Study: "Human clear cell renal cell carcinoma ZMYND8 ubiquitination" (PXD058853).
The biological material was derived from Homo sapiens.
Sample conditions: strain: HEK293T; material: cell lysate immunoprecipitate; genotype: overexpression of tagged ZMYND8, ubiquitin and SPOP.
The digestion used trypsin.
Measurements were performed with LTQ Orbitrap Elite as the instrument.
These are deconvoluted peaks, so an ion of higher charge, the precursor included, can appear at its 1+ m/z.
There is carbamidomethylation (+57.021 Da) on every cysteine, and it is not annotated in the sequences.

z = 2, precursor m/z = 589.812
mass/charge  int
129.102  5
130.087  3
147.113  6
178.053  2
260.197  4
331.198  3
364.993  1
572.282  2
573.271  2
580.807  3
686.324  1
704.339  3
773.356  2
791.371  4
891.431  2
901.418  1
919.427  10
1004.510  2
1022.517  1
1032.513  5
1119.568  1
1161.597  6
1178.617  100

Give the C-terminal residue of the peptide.
Lysine (K)

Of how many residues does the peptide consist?
Its length is 10 residues.

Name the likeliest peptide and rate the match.
RPEYSASQLK (99%)

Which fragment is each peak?
129.102: y1-H2O, 130.087: y1-NH3, 147.113: y1, 260.197: y2, 580.807: precursor-H2O(2+), 686.324: b6-H2O, 704.339: b6, 773.356: b7-H2O, 791.371: b7, 891.431: a8, 901.418: b8-H2O, 919.427: b8, 1004.510: y9-H2O, 1022.517: y9, 1032.513: b9, 1178.617: precursor